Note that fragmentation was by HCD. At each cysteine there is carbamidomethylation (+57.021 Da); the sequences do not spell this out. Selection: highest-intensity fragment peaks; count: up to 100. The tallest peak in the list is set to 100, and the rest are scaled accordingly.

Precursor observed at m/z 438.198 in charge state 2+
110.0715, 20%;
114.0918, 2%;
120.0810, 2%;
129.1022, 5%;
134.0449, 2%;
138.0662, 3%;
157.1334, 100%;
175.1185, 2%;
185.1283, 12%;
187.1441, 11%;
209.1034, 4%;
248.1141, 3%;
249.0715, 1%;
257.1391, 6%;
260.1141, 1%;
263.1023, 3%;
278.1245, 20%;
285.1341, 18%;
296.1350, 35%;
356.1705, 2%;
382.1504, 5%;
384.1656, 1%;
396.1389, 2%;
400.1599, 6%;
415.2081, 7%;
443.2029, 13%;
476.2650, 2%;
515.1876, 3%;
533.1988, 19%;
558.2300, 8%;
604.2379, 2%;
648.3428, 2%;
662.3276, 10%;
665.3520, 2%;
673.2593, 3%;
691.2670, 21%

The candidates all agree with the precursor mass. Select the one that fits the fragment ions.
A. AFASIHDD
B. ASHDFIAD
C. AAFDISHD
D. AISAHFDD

The peptide is AISAHFDD (D).

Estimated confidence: very strong
Peaks accounted for: 110.0715 [immonium H] | 120.0810 [immonium F] | 134.0449 [y1] | 157.1334 [a2] | 185.1283 [b2] | 209.1034 [int(AH)] | 249.0715 [y2] | 257.1391 [int(HF-28)] | 263.1023 [int(FD)] | 278.1245 [int(SAH-18)] | 285.1341 [int(HF)] | 296.1350 [int(SAH)] | 356.1705 [int(AHF)] | 396.1389 [y3] | 400.1599 [int(HFD)] | 443.2029 [int(SAHF)] | 515.1876 [y4-18] | 533.1988 [y4] | 604.2379 [y5] | 673.2593 [y6-18] | 691.2670 [y6]